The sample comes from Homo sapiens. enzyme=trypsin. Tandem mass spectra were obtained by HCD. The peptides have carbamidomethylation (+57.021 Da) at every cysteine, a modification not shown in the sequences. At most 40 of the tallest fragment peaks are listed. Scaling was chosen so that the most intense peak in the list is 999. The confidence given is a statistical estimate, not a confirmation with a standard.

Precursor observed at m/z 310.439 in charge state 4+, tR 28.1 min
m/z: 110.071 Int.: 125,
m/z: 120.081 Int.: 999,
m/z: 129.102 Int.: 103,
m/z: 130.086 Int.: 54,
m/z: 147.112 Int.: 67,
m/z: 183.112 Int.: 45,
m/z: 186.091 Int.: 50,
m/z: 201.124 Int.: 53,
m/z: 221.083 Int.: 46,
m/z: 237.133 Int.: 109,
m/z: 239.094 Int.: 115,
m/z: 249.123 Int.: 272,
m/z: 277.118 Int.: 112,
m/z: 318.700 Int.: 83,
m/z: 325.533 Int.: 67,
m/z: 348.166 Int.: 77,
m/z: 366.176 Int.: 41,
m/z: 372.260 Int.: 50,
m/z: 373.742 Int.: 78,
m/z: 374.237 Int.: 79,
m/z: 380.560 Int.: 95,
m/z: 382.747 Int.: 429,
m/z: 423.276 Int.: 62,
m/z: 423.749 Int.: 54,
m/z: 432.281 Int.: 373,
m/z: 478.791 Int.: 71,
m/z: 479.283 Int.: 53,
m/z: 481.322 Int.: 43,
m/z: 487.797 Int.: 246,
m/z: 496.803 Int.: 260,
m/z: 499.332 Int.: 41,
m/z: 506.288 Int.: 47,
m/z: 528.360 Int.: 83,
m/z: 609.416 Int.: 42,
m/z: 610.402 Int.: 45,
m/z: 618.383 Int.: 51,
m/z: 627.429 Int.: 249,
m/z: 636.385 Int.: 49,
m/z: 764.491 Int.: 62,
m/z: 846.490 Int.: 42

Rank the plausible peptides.
VFEVHVRPKK, confident, 99%

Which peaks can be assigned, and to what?
imm(F) = 120.081; y6++ = 382.747; y7++ = 432.281; internal FE-CO = 249.123; y8++ = 496.803; y5 = 627.429; y8-H2O++ = 487.797; imm(H) = 110.071; internal FE = 277.118; internal VH = 237.133; y1-H2O = 129.102; y9+++ = 380.560; y4 = 528.360; y6-NH3++ = 374.237; internal EVH-H2O = 348.166; y1 = 147.112; y6 = 764.491; y1-NH3 = 130.086; y3 = 372.260; y5-NH3 = 610.402; internal VRPK = 481.322; internal EVH = 366.176

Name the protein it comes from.
Intercellular adhesion molecule 2 (ICAM2, P13598), residues 26 to 35.

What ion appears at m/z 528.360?
At m/z 528.360: y4, corresponding to the last 4 residues (RPKK), charge 1+.

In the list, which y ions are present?
y1, y3, y4, y5, y6, y7, y8 and y9.